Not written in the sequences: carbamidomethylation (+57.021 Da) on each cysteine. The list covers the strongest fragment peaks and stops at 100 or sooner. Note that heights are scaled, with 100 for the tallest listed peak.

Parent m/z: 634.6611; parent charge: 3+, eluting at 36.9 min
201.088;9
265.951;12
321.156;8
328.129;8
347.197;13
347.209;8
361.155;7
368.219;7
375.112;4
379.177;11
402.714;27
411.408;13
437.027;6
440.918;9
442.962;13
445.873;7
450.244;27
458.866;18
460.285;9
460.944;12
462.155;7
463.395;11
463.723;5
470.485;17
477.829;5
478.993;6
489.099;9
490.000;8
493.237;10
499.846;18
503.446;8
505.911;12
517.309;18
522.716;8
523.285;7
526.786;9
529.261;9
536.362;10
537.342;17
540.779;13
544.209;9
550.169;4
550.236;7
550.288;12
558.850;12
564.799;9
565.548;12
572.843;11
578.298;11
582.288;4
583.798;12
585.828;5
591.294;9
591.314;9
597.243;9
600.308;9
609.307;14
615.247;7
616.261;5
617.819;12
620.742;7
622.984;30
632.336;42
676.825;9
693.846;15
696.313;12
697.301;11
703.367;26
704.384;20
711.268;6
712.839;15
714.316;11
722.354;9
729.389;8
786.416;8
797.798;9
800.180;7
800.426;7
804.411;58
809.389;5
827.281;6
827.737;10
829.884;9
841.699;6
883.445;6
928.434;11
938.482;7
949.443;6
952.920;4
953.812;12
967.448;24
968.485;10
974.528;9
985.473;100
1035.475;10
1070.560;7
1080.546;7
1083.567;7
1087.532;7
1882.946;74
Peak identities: y3 +ATR at 347.209, y4 +L at 460.285, y5 +G at 517.309, y6 +D at 632.336, y7 +A at 703.367, y8 +T at 804.411, y8²⁺ at 402.714, y10 +GI at 974.528, b5 at 615.247, b6 +V at 714.316, b9 +LTG at 985.473, b9²⁺ at 493.237, b11²⁺ +IT at 600.308, y8-H2O at 786.416, y9-H2O²⁺ at 450.244, y12-H2O²⁺ at 585.828, y14-NH3²⁺ at 704.384, b5-H2O at 597.243, b6-H2O at 696.313, b6-NH3 at 697.301, b7-H2O at 809.389, b9-H2O at 967.448, b10-H2O at 1080.546, b10-H2O²⁺ at 540.779, b11-H2O²⁺ at 591.294, b14-H2O²⁺ at 712.839
Top hit: ENYAHVLTGITADGLATR [secure]
PTMs: none; Chemical formula: C82H132N24O28; Calculated monoisotopic mass: 1900.9643 Da; Precursor mass error: -1.5 ppm; Share of listed intensity explained: 39%; Protein match: TonB-dependent receptor (CCNA_00700, A0A0H3C632); Residues: 262-279; Taxon: Caulobacter vibrioides

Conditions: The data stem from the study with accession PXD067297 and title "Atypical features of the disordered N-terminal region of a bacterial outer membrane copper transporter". Sample origin: Caulobacter vibrioides NA1000. Sample conditions: strain: NA1000; medium: PYE. The digesting enzyme was trypsin. Data were collected on timsTOF Pro.